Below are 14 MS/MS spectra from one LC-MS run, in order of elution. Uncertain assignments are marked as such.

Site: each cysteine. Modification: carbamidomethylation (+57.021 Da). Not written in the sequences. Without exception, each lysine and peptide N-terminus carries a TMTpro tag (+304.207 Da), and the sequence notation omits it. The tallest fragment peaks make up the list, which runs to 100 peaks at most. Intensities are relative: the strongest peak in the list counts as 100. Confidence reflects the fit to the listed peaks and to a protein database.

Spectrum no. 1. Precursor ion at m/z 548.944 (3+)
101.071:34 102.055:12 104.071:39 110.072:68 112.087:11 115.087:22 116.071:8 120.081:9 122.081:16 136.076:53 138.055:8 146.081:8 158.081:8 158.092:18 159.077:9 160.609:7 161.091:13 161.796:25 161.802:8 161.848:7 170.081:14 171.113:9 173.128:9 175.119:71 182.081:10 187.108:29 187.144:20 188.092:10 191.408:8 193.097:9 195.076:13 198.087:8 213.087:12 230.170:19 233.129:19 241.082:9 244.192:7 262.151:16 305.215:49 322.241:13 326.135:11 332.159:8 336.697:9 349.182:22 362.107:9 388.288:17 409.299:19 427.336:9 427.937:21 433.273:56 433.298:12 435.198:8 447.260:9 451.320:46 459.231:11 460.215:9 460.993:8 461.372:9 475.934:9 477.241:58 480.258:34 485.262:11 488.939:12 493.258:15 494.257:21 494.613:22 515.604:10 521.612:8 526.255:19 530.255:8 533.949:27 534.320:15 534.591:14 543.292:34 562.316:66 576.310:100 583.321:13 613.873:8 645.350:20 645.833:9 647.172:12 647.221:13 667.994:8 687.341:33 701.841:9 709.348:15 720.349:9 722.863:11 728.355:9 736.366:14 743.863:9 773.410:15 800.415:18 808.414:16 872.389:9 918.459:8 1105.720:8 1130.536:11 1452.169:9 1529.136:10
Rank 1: none found
Observed mass: 1643.810 Da

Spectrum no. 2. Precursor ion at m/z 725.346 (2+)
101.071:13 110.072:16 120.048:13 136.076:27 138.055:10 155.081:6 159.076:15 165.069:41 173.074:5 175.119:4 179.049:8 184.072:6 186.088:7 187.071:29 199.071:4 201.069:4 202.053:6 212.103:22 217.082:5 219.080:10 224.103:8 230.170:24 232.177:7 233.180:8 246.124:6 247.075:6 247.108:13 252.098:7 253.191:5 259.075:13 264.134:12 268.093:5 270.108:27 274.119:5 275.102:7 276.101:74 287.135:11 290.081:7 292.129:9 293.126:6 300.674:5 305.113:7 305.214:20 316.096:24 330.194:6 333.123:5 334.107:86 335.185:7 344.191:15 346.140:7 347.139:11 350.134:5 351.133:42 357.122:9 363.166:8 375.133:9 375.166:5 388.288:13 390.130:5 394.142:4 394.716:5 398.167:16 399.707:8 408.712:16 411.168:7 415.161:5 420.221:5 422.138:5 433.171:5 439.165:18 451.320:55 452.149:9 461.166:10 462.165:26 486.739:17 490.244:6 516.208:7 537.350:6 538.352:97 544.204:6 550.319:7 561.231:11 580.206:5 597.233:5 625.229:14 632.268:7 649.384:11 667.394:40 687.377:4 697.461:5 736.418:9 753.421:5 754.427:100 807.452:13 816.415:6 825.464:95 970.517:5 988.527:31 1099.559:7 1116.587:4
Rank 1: unknown
Observed mass: 1448.677 Da

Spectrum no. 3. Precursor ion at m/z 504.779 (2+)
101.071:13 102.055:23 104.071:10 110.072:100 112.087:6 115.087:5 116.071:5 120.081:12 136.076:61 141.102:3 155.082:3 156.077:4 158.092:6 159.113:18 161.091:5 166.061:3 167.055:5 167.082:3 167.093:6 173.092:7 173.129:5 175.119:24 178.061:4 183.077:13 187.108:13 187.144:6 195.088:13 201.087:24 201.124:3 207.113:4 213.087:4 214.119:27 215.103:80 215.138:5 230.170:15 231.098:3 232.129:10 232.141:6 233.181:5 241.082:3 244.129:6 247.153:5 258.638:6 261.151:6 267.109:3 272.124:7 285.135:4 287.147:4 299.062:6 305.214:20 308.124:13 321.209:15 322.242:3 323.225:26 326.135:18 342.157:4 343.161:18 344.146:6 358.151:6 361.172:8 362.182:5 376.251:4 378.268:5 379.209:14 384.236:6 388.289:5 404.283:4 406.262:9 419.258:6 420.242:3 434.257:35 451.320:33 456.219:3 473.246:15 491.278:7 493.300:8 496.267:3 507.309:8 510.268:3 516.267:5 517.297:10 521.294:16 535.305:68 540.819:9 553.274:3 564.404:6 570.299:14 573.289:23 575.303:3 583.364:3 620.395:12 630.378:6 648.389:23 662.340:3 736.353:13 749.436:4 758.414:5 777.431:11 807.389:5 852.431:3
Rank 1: none found
Observed mass: 1007.543 Da

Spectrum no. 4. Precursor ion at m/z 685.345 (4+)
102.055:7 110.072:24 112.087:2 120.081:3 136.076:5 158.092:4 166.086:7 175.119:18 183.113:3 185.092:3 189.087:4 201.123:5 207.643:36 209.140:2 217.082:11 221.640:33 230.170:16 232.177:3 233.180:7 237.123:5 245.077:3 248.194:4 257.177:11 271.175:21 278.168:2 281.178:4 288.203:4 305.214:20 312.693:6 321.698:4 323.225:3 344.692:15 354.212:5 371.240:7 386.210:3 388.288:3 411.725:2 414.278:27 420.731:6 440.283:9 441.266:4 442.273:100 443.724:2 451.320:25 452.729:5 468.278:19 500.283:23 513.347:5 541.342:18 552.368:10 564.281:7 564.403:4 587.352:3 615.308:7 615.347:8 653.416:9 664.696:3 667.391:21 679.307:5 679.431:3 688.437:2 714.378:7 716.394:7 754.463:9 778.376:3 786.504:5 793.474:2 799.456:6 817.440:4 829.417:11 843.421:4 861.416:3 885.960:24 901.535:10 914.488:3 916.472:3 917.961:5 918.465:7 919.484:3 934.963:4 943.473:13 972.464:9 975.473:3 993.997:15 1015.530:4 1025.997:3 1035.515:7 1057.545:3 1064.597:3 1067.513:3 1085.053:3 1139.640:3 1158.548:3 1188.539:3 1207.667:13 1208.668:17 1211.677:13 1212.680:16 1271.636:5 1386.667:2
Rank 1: no confident match
Observed mass: 2737.351 Da

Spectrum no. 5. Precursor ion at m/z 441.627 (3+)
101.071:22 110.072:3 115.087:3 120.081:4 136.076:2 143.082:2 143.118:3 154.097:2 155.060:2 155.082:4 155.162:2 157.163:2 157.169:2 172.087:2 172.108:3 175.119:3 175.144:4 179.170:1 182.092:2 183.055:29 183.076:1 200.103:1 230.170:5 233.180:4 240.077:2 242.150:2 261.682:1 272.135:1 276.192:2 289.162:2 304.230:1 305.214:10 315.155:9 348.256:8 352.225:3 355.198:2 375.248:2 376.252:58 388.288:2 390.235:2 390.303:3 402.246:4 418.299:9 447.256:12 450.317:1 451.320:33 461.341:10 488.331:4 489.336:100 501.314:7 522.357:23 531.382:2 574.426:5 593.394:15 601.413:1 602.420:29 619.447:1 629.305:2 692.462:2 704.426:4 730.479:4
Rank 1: no confident match
Observed mass: 1321.859 Da

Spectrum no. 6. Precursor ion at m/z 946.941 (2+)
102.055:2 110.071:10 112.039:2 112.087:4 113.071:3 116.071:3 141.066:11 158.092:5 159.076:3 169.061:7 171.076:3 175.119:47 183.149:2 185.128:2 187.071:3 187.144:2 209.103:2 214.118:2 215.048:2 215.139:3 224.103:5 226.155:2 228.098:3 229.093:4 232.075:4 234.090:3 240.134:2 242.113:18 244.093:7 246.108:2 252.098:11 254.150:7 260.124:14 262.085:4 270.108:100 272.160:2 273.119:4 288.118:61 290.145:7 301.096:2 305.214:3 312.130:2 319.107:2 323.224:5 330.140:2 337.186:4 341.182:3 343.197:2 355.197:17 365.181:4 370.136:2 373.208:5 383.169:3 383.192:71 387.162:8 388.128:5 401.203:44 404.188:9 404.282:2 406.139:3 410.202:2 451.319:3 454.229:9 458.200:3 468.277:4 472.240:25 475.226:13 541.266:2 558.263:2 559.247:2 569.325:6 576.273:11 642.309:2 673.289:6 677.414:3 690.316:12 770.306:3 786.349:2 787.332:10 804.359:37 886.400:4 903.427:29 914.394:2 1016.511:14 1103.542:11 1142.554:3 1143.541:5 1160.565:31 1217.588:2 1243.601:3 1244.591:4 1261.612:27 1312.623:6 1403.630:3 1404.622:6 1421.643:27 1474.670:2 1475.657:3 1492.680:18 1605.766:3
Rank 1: no confident match
Observed mass: 1891.867 Da

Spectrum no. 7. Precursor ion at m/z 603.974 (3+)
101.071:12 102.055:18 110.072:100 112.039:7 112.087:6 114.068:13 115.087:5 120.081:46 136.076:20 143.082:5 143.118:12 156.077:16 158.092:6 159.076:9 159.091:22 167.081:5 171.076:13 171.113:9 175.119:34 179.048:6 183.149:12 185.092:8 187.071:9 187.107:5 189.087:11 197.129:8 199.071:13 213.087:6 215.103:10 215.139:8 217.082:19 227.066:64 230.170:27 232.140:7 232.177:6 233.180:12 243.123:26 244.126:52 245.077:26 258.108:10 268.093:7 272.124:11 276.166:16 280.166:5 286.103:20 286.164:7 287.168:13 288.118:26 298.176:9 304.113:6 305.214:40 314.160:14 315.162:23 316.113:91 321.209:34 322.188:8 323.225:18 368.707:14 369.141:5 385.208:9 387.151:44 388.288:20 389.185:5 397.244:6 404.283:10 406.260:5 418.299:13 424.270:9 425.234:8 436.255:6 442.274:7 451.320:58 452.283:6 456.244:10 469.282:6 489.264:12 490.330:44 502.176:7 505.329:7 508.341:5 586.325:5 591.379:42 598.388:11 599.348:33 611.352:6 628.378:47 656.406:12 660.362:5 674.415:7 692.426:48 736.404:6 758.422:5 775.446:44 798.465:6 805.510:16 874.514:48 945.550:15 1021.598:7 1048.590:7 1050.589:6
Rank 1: no reliable match
Observed mass: 1808.900 Da

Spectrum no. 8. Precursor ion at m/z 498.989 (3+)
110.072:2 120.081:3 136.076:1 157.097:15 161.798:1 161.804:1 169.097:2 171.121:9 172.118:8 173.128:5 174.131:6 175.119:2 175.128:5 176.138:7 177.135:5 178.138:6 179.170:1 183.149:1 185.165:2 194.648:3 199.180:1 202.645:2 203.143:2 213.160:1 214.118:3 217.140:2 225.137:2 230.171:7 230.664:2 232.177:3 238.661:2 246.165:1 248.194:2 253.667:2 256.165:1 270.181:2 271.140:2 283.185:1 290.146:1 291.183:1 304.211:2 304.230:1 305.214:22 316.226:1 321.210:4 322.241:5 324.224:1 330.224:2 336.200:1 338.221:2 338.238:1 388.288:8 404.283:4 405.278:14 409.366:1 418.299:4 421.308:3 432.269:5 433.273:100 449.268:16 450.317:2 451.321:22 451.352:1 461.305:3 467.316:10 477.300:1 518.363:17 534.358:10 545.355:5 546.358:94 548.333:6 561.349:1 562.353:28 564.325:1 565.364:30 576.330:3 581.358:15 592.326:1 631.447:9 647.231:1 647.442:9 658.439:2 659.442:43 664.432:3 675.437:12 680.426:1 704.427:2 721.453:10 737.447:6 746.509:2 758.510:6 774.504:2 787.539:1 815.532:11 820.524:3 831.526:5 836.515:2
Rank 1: IGSLVRNK
ID confidence: possible
Observed mass: 1493.945 Da
Peak identities:
| m/z | ion |
|---|---|
| 451.321 | y1 |
| 565.364 | y2 |
| 283.185 | y2^2+ |
| 467.316 | y5^2+ |
| 418.299 | b1 |
| 562.353 | b3 |
| 675.437 | b4 |
| 774.504 | b5 |
| 548.333 | y2-NH3 |
| 534.358 | a3 |
| 647.442 | a4 |
| 746.509 | a5 |
| 305.214 | intact tag |

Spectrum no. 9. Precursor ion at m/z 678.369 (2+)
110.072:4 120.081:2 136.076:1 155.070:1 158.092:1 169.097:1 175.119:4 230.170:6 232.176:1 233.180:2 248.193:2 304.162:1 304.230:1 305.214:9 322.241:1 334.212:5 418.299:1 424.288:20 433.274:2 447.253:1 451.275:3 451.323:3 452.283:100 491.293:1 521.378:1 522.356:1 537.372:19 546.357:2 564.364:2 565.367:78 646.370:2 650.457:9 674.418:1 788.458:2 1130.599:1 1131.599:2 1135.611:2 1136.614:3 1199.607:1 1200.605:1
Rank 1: no reliable match
Observed mass: 1354.723 Da

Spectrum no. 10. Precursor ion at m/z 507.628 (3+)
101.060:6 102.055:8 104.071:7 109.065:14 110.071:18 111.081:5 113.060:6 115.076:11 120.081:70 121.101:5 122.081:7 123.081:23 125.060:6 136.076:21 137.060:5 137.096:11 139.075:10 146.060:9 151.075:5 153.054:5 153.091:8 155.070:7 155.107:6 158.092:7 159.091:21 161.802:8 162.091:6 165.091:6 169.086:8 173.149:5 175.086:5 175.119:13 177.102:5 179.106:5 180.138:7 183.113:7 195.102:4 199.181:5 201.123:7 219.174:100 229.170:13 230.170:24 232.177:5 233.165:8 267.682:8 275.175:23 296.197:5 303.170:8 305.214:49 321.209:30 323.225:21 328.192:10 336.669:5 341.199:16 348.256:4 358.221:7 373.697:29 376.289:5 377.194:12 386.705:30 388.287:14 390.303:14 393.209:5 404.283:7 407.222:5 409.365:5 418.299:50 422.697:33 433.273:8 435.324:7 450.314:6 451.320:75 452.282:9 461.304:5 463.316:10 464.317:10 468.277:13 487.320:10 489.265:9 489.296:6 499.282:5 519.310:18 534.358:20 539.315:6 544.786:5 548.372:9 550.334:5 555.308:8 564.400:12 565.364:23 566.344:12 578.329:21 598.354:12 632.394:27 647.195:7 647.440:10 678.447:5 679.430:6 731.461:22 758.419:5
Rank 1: unassigned
Observed mass: 1519.862 Da

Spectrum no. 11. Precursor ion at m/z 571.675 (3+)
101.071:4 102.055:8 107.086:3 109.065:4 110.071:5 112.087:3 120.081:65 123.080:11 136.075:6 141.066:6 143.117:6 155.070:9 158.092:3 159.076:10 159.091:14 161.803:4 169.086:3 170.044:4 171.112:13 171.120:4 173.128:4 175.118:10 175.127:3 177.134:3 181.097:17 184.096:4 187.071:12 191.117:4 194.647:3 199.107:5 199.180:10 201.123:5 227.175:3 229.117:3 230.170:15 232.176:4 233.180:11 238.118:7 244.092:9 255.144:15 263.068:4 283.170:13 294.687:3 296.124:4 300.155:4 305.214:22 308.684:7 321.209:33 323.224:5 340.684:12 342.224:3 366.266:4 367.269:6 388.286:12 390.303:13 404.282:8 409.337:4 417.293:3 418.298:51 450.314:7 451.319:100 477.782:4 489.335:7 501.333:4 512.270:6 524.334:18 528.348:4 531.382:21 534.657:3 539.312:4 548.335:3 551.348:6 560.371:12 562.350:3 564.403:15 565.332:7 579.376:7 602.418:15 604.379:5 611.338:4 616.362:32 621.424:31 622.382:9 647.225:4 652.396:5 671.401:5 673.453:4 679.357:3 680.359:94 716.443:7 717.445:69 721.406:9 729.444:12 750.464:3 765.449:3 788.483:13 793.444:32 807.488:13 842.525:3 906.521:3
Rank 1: LM[Oxidation]DLLGEGLK
ID confidence: confident
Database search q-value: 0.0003 | Observed mass: 1712.003 Da
Peak identities:
| m/z | ion |
|---|---|
| 451.319 | y1 |
| 564.403 | y2 |
| 621.424 | y3 |
| 750.464 | y4 |
| 807.488 | y5 |
| 418.298 | b1 |
| 565.332 | b2 |
| 680.359 | b3 |
| 793.444 | b4 |
| 906.521 | b5 |
| 501.333 | b2-CH4SO |
| 616.362 | b3-CH4SO |
| 729.444 | b4-CH4SO |
| 842.525 | b5-CH4SO |
| 390.303 | a1 |
| 765.449 | a4 |
| 244.092 | int GEG |
| 300.155 | int LGE |
| 102.055 | E immonium |
| 305.214 | intact tag |

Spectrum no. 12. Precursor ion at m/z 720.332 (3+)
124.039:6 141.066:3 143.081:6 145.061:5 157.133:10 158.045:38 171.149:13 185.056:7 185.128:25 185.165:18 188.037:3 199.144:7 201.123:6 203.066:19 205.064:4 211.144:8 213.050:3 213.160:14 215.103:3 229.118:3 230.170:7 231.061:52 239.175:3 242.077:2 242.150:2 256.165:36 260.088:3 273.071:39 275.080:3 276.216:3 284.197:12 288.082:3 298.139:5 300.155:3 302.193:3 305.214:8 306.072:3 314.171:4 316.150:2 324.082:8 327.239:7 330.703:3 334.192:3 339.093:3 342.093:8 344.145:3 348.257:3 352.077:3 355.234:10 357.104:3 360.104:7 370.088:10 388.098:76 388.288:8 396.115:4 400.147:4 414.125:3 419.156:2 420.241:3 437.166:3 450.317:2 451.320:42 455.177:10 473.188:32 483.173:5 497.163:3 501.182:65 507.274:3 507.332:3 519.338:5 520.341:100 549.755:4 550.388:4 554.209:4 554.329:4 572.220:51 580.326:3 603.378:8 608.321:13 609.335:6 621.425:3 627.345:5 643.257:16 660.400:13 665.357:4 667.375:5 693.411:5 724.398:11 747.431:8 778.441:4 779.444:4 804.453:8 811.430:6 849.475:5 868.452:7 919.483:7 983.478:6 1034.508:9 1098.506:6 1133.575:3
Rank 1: not identified
Observed mass: 2157.974 Da

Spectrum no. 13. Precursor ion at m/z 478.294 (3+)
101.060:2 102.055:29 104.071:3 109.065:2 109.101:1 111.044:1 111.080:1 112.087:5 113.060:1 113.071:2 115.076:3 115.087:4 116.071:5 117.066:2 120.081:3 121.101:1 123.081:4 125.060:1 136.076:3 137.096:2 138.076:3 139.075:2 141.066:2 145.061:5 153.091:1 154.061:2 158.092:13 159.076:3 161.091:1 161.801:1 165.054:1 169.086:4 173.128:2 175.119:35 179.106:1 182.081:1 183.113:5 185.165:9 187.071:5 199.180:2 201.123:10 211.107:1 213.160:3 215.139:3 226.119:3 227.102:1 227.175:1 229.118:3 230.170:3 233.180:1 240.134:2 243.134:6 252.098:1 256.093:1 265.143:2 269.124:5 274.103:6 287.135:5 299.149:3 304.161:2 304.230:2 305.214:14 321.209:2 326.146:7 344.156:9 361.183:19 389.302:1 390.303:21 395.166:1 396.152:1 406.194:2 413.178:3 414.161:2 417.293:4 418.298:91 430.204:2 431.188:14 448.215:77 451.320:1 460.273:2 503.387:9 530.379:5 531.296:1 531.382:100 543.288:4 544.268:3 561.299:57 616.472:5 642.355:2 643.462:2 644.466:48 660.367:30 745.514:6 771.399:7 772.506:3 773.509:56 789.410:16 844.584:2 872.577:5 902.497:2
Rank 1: no confident match
Observed mass: 1431.860 Da

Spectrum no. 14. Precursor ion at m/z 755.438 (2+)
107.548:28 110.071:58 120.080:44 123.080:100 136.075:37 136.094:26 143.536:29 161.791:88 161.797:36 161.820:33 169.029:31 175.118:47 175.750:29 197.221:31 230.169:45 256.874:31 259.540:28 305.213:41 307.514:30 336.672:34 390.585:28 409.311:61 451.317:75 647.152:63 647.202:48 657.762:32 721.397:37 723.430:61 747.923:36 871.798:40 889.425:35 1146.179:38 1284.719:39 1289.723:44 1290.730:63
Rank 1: no confident match
Observed mass: 1508.861 Da

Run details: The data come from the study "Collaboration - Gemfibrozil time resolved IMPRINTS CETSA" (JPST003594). Taxonomy: Homo sapiens. Experimental condition: strain: PC3; fraction: 18. Proteolysis was carried out with trypsin. The spectra come from Q Exactive, and fragmentation was by HCD.